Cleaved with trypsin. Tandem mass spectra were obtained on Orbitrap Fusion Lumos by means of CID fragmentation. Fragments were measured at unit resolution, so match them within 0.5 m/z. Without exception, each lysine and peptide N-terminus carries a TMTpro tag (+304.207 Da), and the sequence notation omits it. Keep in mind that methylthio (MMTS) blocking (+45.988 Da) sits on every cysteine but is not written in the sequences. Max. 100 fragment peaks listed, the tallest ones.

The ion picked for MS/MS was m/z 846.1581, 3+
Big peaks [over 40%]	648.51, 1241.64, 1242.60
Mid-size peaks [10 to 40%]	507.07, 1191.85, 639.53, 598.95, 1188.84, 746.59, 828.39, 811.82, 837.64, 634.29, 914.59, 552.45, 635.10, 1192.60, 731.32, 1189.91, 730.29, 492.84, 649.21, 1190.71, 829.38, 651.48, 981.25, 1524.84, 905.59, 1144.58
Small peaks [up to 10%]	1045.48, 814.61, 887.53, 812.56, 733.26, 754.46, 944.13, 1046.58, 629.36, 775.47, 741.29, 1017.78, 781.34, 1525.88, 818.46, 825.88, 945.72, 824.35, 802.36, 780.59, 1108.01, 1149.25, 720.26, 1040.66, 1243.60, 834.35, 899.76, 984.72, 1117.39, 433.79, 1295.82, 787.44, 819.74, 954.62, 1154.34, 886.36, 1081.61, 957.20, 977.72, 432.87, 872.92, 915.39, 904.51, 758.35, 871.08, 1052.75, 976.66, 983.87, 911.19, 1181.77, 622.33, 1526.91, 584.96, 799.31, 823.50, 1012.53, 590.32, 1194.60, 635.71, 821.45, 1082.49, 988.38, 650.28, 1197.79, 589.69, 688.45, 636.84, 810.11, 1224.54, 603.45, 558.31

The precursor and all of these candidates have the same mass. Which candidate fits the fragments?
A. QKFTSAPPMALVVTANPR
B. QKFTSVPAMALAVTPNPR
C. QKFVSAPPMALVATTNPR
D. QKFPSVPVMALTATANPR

Selected: D, QKFPSVPVMALTATANPR. Matched fragment ions of the b and y series: 13 for A, 10 for B, 10 for C and 21 for D.

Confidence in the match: 0.99
Fragment assignments: y5 558.31, y6 629.36, y7 730.29, y9 914.59, y10 1045.48, y11 1144.58, y12 1241.64, y15 1524.84, y17^2 1052.75, b3 1012.53, b3^2 507.07, b5^2 598.95, b6 1295.82, b6^2 648.51, b8^2 746.59, b9^2 811.82, b12^2 954.62, b14^2 1040.66, b17^2 1181.77, b12-H2O^2 945.72, b13-H2O^2 981.25, a2 837.64, a3 984.72, y9 isotope 915.39, y12 isotope 1242.60, y15 isotope 1525.88